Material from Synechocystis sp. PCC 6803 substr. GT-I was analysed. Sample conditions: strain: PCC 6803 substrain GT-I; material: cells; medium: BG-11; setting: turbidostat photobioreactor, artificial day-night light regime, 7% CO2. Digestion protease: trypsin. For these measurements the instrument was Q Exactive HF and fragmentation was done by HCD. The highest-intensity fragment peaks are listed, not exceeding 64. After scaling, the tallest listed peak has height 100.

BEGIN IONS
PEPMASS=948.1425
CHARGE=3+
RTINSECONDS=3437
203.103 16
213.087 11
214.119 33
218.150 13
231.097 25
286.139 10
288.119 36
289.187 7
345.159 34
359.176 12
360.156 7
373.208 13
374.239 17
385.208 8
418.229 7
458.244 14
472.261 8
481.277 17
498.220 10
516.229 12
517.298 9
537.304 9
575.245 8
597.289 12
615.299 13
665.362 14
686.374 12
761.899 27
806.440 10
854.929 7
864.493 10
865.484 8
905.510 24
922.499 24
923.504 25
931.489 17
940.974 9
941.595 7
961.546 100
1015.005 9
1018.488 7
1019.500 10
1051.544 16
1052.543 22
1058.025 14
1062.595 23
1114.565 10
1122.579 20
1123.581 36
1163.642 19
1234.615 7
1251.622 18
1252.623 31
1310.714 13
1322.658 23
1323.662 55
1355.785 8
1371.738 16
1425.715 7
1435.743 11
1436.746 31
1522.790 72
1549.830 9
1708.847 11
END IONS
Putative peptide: TEGIDVLSFTAGEPDFTTPPHIVEAAK
Confidence: confident
PTMs: none
Elemental formula: C128H196N30O43
Bonds covered: 17 of 26
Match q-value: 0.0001
Protein: Aspartate aminotransferase (aspC, Q55128)
Measured neutral mass: 2841.406 Da
Annotated peaks:
- y9, 961.546
- y14, 1522.790
- b3, 288.119
- y14^2, 761.899
- b2, 231.097
- y10, 1062.595
- y11, 1163.642
- y9^2, 481.277
- a2, 203.103
- y20^2, 1058.025
- y2, 218.150
- y12, 1310.714
- b6, 615.299
- b5, 516.229
- b6-H2O, 597.289
- b2-H2O, 213.087
- y16, 1708.847
- b5-H2O, 498.220
- y21^2, 1114.565
- y8, 864.493
- int(GID), 286.139
- y18^2, 940.974
- y5, 517.298
- int(GIDV), 385.208
- y3, 289.187
- y16^2, 854.929
- y4, 418.229
- int(PDF), 360.156
Further peaks fit a co-eluting peptide: VNMLLAEAEGSLGAYGVAK, charge 2, m/z 946.99; its peaks: b2 214.119, b3 345.159, y4 374.239, b4 458.244, y5 537.304, y7 665.362, y9 865.484, y10 922.499, y11 1051.544, y12 1122.579, y13 1251.622, y14 1322.658, y15 1435.743